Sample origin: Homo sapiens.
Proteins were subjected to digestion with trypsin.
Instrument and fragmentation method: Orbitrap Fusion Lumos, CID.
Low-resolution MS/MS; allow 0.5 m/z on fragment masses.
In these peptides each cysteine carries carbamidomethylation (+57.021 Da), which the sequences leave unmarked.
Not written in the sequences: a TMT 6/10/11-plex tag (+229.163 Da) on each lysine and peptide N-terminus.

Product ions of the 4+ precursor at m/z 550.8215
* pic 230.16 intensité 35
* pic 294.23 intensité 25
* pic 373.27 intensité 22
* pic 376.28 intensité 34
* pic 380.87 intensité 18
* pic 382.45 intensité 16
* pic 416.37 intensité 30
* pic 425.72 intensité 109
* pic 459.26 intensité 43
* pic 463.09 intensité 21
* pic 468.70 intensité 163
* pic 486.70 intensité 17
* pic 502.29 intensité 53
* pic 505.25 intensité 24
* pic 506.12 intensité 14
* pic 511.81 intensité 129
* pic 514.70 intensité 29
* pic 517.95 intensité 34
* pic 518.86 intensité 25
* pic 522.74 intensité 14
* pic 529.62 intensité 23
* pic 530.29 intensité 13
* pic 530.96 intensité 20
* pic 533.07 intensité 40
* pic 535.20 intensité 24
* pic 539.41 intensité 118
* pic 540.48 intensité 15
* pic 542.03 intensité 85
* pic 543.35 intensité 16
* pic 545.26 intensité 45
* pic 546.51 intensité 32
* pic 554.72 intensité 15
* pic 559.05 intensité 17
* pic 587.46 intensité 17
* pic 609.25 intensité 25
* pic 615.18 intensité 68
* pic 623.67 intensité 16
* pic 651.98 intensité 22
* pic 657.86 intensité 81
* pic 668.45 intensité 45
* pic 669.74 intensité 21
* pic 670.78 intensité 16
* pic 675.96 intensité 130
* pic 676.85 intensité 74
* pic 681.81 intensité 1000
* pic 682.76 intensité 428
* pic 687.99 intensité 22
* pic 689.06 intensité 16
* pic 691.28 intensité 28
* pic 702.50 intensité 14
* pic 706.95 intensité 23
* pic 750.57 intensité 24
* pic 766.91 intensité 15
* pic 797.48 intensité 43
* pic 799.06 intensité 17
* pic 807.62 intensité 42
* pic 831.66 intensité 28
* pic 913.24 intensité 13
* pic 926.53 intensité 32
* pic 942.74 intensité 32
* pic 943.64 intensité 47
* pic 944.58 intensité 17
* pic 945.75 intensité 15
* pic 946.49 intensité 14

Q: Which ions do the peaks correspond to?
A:
b1++ 294.23
y1 376.28
b5+++ 425.72
b6+++ 468.70
b7+++ 511.81
y2 539.41
y2 iso1 540.48
y3 668.45
y7++ 706.95
y8++ 750.57
y4 797.48
y9++ 807.62
b8++ 831.66
y5 926.53

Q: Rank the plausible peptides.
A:
#1 KNSKEEEEYK | 0.99